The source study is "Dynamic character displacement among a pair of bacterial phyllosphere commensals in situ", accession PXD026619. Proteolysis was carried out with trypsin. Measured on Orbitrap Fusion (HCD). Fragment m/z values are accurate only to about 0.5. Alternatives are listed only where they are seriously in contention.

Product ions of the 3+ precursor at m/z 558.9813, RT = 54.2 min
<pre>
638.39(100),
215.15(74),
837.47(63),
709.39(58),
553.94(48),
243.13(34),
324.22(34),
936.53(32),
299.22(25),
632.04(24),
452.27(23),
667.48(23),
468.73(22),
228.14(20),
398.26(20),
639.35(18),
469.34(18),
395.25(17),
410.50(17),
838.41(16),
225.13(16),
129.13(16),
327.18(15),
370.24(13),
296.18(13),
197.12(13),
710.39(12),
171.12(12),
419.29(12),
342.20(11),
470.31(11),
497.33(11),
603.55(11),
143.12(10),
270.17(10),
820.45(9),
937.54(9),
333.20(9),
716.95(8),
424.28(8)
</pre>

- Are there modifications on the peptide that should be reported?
  No, there is none to report.

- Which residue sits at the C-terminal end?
  The residue is arginine (R).

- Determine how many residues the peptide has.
  Length: 17 residues.

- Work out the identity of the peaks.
  y3 = 333.20, y6 = 638.39, y7 = 709.39, y8 = 837.47, y8(2+) = 419.29, y9 = 936.53, y9(2+) = 468.73, y11(2+) = 553.94, y13(2+) = 632.04, y14(2+) = 667.48, y15(2+) = 716.95, b2 = 243.13, b3 = 342.20, b8(2+) = 370.24, y2-H2O = 228.14, b2-H2O = 225.13, b3-H2O = 324.22, b4-H2O = 395.25, a2 = 215.15, b5-H2O or y4-H2O = 452.27, y4 or b5 = 470.31, y12(2+) or b13(2+) = 603.55, y8-NH3 or b9-H2O = 820.45, y6 13C = 639.35, y7 13C = 710.39, y8 13C = 838.41, y9 13C = 937.54

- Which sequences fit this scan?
  EIVAGVGLVQAPAHSAR, secure, 99%

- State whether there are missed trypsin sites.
  Zero missed sites.

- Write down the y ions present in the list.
  y3, y6, y7, y8, y9, y11, y13, y14 and y15.

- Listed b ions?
  b2, b3 and b8.

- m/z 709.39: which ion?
  m/z 709.39: y7, the last 7 residues (APAHSAR), charge 1+.